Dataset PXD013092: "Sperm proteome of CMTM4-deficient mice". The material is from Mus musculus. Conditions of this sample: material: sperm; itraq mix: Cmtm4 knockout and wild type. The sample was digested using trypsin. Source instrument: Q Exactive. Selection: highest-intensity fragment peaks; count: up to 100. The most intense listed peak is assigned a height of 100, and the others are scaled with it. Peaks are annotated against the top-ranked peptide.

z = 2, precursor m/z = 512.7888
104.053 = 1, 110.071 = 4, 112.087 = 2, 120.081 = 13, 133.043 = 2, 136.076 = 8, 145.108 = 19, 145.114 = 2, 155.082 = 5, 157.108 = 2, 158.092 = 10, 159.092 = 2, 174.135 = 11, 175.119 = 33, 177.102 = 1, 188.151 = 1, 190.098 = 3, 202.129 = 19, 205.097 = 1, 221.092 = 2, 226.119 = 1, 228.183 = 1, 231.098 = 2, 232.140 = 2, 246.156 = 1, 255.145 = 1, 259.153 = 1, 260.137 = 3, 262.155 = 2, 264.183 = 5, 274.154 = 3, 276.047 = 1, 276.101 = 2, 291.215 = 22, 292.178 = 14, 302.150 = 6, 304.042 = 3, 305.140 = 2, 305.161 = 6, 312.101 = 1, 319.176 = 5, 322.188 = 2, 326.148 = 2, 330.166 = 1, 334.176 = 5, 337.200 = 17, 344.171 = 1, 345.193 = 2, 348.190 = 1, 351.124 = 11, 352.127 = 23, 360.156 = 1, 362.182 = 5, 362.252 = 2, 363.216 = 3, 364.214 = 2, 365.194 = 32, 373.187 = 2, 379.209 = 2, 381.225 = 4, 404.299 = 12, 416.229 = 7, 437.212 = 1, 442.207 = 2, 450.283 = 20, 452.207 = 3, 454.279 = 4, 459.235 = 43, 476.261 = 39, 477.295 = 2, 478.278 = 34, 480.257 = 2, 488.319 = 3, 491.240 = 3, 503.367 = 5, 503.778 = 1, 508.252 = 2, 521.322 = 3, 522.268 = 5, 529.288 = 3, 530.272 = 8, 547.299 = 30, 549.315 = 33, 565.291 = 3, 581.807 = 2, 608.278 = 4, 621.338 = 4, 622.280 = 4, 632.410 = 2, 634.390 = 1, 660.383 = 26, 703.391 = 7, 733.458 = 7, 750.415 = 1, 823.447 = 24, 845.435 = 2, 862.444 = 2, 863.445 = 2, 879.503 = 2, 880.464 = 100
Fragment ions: 112.087 R-17 immonium, 120.081 F immonium, 136.076 Y immonium, 145.108 cleaved tag, 155.082 internal PG, 157.108 y1-18, 158.092 y1-17, 174.135 a1, 175.119 y1, 177.102 internal GF-28, 202.129 b1, 205.097 internal GF, 226.119 internal APG, 274.154 y5^2+, 302.150 internal PGF, 305.161 y2-17, 322.188 y2, 337.200 a2, 348.190 internal YLA, 362.182 y3-17, 365.194 b2, 373.187 internal APGF, 379.209 y3, 450.283 a3, 459.235 y4-17, 476.261 y4, 478.278 b3, 503.778 precursor-18^2+, 521.322 a4, 530.272 y5-17, 547.299 y5, 549.315 b4, 660.383 y6, 703.391 b6, 823.447 y7
Best hit: [+144.1021]-GYLAPGFR
Certainty: 99%
Molecular formula: C46[13C]3H73N12[15N]O11 | Calculated monoisotopic mass: 1023.5624 Da | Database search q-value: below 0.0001 | Species: Mus musculus